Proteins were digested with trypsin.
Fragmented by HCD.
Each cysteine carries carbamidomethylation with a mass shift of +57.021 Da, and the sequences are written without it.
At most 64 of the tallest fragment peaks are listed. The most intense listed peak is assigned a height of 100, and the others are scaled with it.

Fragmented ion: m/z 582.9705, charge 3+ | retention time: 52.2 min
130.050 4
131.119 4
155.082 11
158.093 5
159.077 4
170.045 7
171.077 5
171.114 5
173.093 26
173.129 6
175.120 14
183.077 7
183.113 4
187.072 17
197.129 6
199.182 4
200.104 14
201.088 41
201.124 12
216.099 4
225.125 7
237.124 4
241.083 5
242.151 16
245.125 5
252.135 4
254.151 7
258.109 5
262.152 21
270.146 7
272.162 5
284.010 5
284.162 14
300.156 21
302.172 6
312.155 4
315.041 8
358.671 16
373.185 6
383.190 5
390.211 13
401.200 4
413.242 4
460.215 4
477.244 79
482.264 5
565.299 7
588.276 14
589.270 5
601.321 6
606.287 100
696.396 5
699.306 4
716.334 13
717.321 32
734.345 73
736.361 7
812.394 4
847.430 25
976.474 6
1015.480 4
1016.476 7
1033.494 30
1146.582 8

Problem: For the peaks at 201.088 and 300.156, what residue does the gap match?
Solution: The interval measures 99.068 and matches valine (V), residue mass 99.068.

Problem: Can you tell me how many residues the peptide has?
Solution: 16 amino acid residues.

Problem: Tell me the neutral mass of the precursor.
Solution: Take the m/z, subtract 1.00728, multiply what remains by 3, and you get 1745.890 Da.

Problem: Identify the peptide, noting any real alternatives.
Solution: AQ[+0.9840]VTSLLGELQESQSR, 0.99

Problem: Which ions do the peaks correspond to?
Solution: 606.287 = y5, 477.244 = y4, 734.345 = y6, 201.088 = b2, 717.321 = y6-NH3, 1033.494 = y9, 173.093 = a2, 847.430 = y7, 262.152 = y2, 300.156 = b3, 187.072 = int. GE, 242.151 = int. LQ, 358.671 = y6-H2O++, 588.276 = y5-H2O, 284.162 = int. TSL-H2O, 175.120 = y1, 390.211 = y3, 716.334 = y6-H2O, 201.124 = int. VT, 1146.582 = y10, 1016.476 = y9-NH3, 183.077 = b2-H2O, 173.129 = int. VT-CO, 601.321 = b6, 373.185 = y3-NH3, 302.172 = int. TSL, 976.474 = y8, 245.125 = y2-NH3, 383.190 = b4-H2O, 258.109 = int. QE, 158.093 = y1-NH3, 171.114 = int. LG, 696.396 = b7-H2O, 272.162 = a3, 1015.480 = y9-H2O, 216.099 = int. SQ, 183.113 = int. VT-H2O, 460.215 = y4-NH3, 159.077 = int. GE-CO, 413.242 = int. LLGE

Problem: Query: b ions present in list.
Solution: b2, b3 and b6.

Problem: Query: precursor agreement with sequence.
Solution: By calculation the m/z is 582.9671, which means an error of +5.8 ppm.

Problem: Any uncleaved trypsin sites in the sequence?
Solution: No site was missed.